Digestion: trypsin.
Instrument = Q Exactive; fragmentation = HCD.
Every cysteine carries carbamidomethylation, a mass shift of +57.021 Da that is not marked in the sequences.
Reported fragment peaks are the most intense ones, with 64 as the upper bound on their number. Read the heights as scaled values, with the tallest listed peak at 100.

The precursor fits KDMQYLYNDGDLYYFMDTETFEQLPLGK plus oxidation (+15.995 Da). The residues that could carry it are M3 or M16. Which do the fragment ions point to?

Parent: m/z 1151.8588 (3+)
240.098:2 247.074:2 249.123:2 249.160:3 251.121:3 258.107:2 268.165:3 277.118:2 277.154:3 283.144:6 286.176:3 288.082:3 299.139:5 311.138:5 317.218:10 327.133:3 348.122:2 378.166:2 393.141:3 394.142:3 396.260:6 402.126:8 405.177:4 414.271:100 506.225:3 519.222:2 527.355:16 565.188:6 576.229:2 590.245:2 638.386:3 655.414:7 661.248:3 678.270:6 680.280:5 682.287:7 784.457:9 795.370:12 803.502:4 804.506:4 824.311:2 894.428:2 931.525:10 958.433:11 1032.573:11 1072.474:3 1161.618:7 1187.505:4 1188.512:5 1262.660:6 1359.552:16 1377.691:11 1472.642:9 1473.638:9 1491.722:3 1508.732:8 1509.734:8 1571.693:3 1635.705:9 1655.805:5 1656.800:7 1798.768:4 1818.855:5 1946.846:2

What is seen for b6 at 795.370, b7 at 958.433 and b11 at 1359.552 fits M3 and does not fit M16. The modification is located at M3, i.e. KDM[Oxidation]QYLYNDGDLYYFMDTETFEQLPLGK.

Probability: 0.99
Assignments:
240.098 int EQ-H2O
247.074 int MD
249.123 int TF
249.160 int YL-CO
258.107 int EQ
268.165 int PLG
277.118 int FE
277.154 int YL
283.144 int YF-CO
288.082 int DGD
299.139 int YY-CO
311.138 int YF
317.218 y3
327.133 int YY
348.122 int MDT
378.166 int ETF
393.141 int YND
394.142 int FMD
396.260 y4-H2O
402.126 int NDGD
405.177 int FEQ
414.271 y4
506.225 int LYND
519.222 b4
527.355 y5
638.386 y6-NH3
655.414 y6
680.280 b11 2+
682.287 b5
784.457 y7
795.370 b6
931.525 y8
958.433 b7
1032.573 y9
1072.474 b8
1161.618 y10
1187.505 b9
1188.512 b9 M+1
1262.660 y11
1359.552 b11
1377.691 y12
1472.642 b12
1473.638 b12 M+1
1508.732 y13
1509.734 y13 M+1
1571.693 b13-CH4SO
1635.705 b13
1655.805 y14
1656.800 y14 M+1
1798.768 b14
1818.855 y15